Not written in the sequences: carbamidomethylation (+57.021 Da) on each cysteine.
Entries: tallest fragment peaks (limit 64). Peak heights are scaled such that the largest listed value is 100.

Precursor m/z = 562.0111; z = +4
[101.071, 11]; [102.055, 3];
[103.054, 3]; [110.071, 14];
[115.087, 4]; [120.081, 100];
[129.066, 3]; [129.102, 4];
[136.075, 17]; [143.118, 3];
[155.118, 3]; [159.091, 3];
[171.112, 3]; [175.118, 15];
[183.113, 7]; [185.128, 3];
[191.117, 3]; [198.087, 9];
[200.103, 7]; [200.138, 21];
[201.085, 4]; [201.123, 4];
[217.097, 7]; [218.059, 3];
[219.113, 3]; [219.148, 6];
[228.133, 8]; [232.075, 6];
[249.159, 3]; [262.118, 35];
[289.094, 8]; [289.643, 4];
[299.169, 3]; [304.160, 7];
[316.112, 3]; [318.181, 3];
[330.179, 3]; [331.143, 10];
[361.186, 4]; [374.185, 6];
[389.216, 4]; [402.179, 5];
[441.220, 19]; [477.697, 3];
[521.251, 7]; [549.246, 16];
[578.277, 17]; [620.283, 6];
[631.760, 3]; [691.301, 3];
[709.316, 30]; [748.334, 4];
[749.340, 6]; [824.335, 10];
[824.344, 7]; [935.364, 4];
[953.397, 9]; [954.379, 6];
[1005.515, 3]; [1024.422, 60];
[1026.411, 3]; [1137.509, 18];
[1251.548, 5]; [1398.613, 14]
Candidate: ACGLFAQVFNIAEDMHHER (very strong)
Mods: only the fixed ones | Calculated monoisotopic mass: 2244.0204 Da | Share of listed intensity explained: 81% | Observed mass: 2244.015 Da | Residues the ladder does not order: A1-C2, A12-E13
Explained peaks: 175.118 y1, 304.160 y2, 441.220 y3, 578.277 y4, 289.643 y4++, 709.316 y5, 824.344 y6, 1024.422 y8, 1137.509 y9, 1251.548 y10, 1398.613 y11, 749.340 y12++, 232.075 b2, 289.094 b3, 402.179 b4, 549.246 b5, 620.283 b6, 748.334 b7, 691.301 y5-H2O, 374.185 a4, 521.251 a5, 143.118 internal GL-CO, 171.112 internal GL, 185.128 internal IA, 191.117 internal FA-CO, 200.103 internal AQ, 200.138 internal QV-CO, 201.085 internal AE, 218.059 internal CG, 219.113 internal FA, 228.133 internal QV, 262.118 internal FN, 299.169 internal AQV, 316.112 internal AED, 318.181 internal GLF, 331.143 internal CGL, 361.186 internal VFN, 389.216 internal GLFA, 101.071 imm Q, 102.055 imm E, 110.071 imm H, 120.081 imm F

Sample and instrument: Digestion enzyme: trypsin. Run on Q Exactive. Where isotope peaks gave a fragment's charge, it was converted to its singly charged m/z.